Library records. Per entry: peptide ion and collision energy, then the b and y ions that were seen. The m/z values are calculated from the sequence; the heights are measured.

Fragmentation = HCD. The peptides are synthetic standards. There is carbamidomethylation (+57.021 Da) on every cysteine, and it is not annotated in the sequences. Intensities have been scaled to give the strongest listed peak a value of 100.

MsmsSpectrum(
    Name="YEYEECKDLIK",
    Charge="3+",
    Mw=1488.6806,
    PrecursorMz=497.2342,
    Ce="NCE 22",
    mz=[147.113, 260.197, 293.113, 308.705, 373.281, 388.720, 453.242, 456.177, 488.308, 517.763, 559.211, 585.219, 599.295, 615.753, 616.403, 663.816, 672.295, 714.262, 776.433, 874.292, 905.476, 1034.519, 1117.414, 1230.498],
    abundance=[6, 1, 34, 1, 3, 6, 3, 1, 1, 7, 2, 1, 100, 1, 1, 32, 1, 1, 1, 1, 1, 1, 1, 1],
    ion=["y1", "y2", "b2", "y5²⁺", "y3", "y6²⁺", "y7²⁺", "b3", "y4", "y8²⁺", "b8²⁺", "b4", "y9²⁺", "b9²⁺", "y5", "y10²⁺", "b10²⁺", "b5", "y6", "b6", "y7", "y8", "b8", "b9"]
)

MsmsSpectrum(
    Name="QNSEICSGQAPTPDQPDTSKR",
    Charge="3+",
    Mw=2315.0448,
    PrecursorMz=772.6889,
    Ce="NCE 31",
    mz=[175.119, 243.109, 303.214, 352.190, 390.246, 416.220, 459.183, 473.733, 491.294, 522.259, 572.267, 572.783, 606.321, 621.310, 656.828, 703.373, 720.857, 732.298, 749.368, 792.884, 831.432, 872.900, 876.352, 929.442, 946.459, 993.963, 1004.410, 1037.479, 1043.512, 1075.447, 1094.500, 1144.559, 1241.612, 1312.649, 1440.708, 1497.729, 1584.761],
    abundance=[19, 20, 4, 20, 6, 5, 20, 2, 25, 100, 11, 10, 7, 52, 31, 78, 3, 4, 18, 29, 40, 67, 3, 53, 10, 19, 2, 22, 73, 8, 7, 10, 83, 17, 2, 3, 3],
    ion=["y1", "b2", "y2", "y6²⁺", "y3", "y7²⁺", "b4", "y8²⁺", "y4", "y9²⁺", "b5", "y10²⁺", "y5", "y11²⁺", "y12²⁺", "y6", "y13²⁺", "b6", "y14²⁺", "y15²⁺", "y7", "y16²⁺", "b8", "y17²⁺", "y8", "y18²⁺", "b9", "y19²⁺", "y9", "b10", "y20²⁺", "y10", "y11", "y12", "y13", "y14", "y15"]
)

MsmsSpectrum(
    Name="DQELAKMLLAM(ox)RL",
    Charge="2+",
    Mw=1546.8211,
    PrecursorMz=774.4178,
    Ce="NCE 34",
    mz=[132.102, 244.093, 373.135, 435.238, 486.219, 506.276, 557.257, 588.354, 619.360, 652.875, 685.352, 708.871, 716.904, 732.444, 816.392, 863.484, 991.579, 1062.616, 1175.700],
    abundance=[11, 72, 100, 7, 24, 15, 12, 6, 18, 7, 5, 6, 9, 13, 9, 32, 24, 23, 8],
    ion=["y1", "b2", "b3", "y3", "b4", "y4", "b5", "y10²⁺", "y5", "y11²⁺", "b6", "b12²⁺", "y12²⁺", "y6", "b7", "y7", "y8", "y9", "y10"]
)

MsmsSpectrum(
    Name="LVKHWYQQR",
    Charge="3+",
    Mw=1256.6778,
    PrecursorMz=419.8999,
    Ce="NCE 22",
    mz=[175.119, 213.160, 239.660, 297.653, 303.178, 332.700, 341.255, 390.693, 414.232, 431.236, 459.222, 478.314, 523.270, 572.804, 594.299, 664.393, 780.379, 917.438],
    abundance=[2, 10, 2, 1, 4, 4, 1, 11, 21, 20, 36, 5, 100, 70, 17, 1, 14, 5],
    ion=["y1", "b2", "b4²⁺", "y4²⁺", "y2", "b5²⁺", "b3", "y5²⁺", "b6²⁺", "y3", "y6²⁺", "b4", "y7²⁺", "y8²⁺", "y4", "b5", "y5", "y6"]
)

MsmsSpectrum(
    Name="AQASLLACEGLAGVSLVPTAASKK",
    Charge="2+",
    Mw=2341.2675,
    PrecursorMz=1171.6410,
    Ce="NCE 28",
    mz=[200.103, 271.140, 275.208, 358.172, 362.240, 433.277, 471.256, 504.314, 584.340, 655.377, 702.414, 801.483, 815.408, 914.567, 944.451, 1001.599, 1098.588, 1100.667, 1114.556, 1157.689, 1185.593, 1228.726, 1398.832, 1527.874, 1640.868, 1687.905, 1758.942],
    abundance=[6, 6, 3, 4, 9, 8, 7, 4, 9, 9, 100, 11, 5, 3, 4, 20, 3, 5, 7, 21, 6, 18, 10, 3, 3, 5, 4],
    ion=["b2", "b3", "y2", "b4", "y3", "y4", "b5", "y5", "b6", "b7", "y7", "y8", "b8", "y9", "b9", "y10", "b23²⁺", "y11", "b11", "y12", "b12", "y13", "y15", "y16", "b17", "y17", "y18"]
)

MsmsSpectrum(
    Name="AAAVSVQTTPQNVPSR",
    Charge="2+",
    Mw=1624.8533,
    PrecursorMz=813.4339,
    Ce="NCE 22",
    mz=[175.119, 214.119, 262.151, 313.187, 359.204, 400.219, 458.272, 499.287, 627.346, 657.344, 700.374, 706.878, 728.394, 742.397, 797.426, 829.441, 898.474, 999.522, 1127.580, 1226.649, 1267.664, 1313.681],
    abundance=[6, 21, 4, 29, 100, 20, 9, 18, 15, 5, 5, 10, 14, 5, 93, 16, 34, 45, 61, 17, 27, 37],
    ion=["y1", "b3", "y2", "b4", "y3", "b5", "y4", "b6", "b7", "y12²⁺", "y6", "y13²⁺", "b8", "y14²⁺", "y7", "b9", "y8", "y9", "y10", "y11", "b13", "y12"]
)

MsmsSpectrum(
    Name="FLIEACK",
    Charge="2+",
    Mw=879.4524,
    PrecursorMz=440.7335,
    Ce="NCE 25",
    mz=[147.113, 261.160, 307.143, 310.657, 378.181, 507.223, 620.307, 733.391],
    abundance=[16, 27, 6, 4, 14, 22, 100, 12],
    ion=["y1", "b2", "y2", "y5²⁺", "y3", "y4", "y5", "y6"]
)

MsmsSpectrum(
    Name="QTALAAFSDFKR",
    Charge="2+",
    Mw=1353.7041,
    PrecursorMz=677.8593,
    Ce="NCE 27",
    mz=[175.119, 230.114, 301.151, 303.214, 400.208, 414.235, 435.727, 450.282, 471.246, 485.272, 527.788, 556.309, 563.306, 565.309, 613.830, 652.341, 703.377, 799.410, 870.447, 941.484, 1054.568, 1125.605, 1226.653],
    abundance=[28, 41, 31, 3, 6, 18, 5, 17, 13, 10, 9, 5, 18, 8, 14, 37, 2, 62, 96, 100, 35, 43, 5],
    ion=["y1", "b2", "b3", "y2", "y6²⁺", "b4", "y7²⁺", "y3", "y8²⁺", "b5", "y9²⁺", "b6", "y10²⁺", "y4", "y11²⁺", "y5", "b7", "y6", "y7", "y8", "y9", "y10", "y11"]
)

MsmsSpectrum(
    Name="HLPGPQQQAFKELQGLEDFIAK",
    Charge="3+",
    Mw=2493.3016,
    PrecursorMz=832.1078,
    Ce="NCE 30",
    mz=[147.113, 218.150, 251.150, 315.672, 331.234, 379.701, 405.224, 443.730, 478.302, 479.249, 593.329, 630.336, 681.352, 695.882, 722.372, 737.894, 758.394, 801.923, 835.456, 886.453, 892.477, 957.490, 1009.010, 1020.536, 1045.549, 1074.060, 1104.558, 1122.587, 1133.620, 1179.129, 1262.663, 1390.758, 1537.826, 1608.863],
    abundance=[6, 10, 100, 1, 6, 1, 2, 1, 11, 1, 4, 1, 2, 1, 5, 1, 1, 1, 2, 2, 12, 9, 3, 6, 7, 4, 3, 84, 6, 1, 5, 2, 2, 2],
    ion=["y1", "y2", "b2", "b6²⁺", "y3", "b7²⁺", "b4", "b8²⁺", "y4", "b9²⁺", "y5", "b6", "b12²⁺", "y12²⁺", "y6", "b13²⁺", "b7", "b14²⁺", "y7", "b8", "y8", "b9", "b18²⁺", "y9", "y18²⁺", "y19²⁺", "b10", "y20²⁺", "y10", "y21²⁺", "y11", "y12", "y13", "y14"]
)

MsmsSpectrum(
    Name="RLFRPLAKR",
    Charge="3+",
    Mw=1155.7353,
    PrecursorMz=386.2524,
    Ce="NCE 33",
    mz=[175.119, 270.192, 287.185, 292.698, 303.214, 374.251, 417.261, 427.772, 444.282, 487.335, 491.819, 500.824, 584.388],
    abundance=[100, 18, 17, 8, 9, 24, 22, 6, 20, 13, 31, 35, 46],
    ion=["y1", "b2", "b4²⁺", "y5²⁺", "y2", "y3", "b3", "b7²⁺", "y7²⁺", "y4", "b8²⁺", "y8²⁺", "y5"]
)

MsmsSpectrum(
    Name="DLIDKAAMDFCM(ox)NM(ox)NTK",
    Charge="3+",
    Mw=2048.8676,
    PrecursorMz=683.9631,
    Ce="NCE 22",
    mz=[147.113, 229.118, 248.160, 342.202, 362.203, 385.662, 457.229, 465.678, 487.237, 509.239, 539.212, 560.771, 596.725, 623.282, 640.786, 656.361, 662.245, 697.764, 727.398, 733.283, 770.317, 771.325, 797.330, 844.843, 854.844, 858.439, 911.386, 930.348, 952.388, 973.466, 1077.416, 1120.534],
    abundance=[9, 36, 10, 11, 12, 9, 3, 29, 8, 3, 24, 10, 9, 23, 2, 3, 7, 3, 18, 3, 34, 10, 4, 6, 50, 15, 100, 32, 11, 40, 3, 16],
    ion=["y1", "b2", "y2", "b3", "y3", "y6²⁺", "b4", "y7²⁺", "b9²⁺", "y4", "y8²⁺", "b10²⁺", "y9²⁺", "y5", "b11²⁺", "b6", "y10²⁺", "y11²⁺", "b7", "y12²⁺", "y6", "b13²⁺", "y13²⁺", "b14²⁺", "y14²⁺", "b8", "y15²⁺", "y7", "b16²⁺", "b9", "y8", "b10"]
)

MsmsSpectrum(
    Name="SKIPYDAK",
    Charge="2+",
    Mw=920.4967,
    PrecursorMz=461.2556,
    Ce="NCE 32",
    mz=[147.113, 216.134, 218.150, 297.150, 329.218, 333.177, 417.740, 496.240, 593.293, 704.361, 706.377],
    abundance=[6, 57, 23, 2, 35, 16, 1, 7, 100, 2, 34],
    ion=["y1", "b2", "y2", "y5²⁺", "b3", "y3", "y7²⁺", "y4", "y5", "b6", "y6"]
)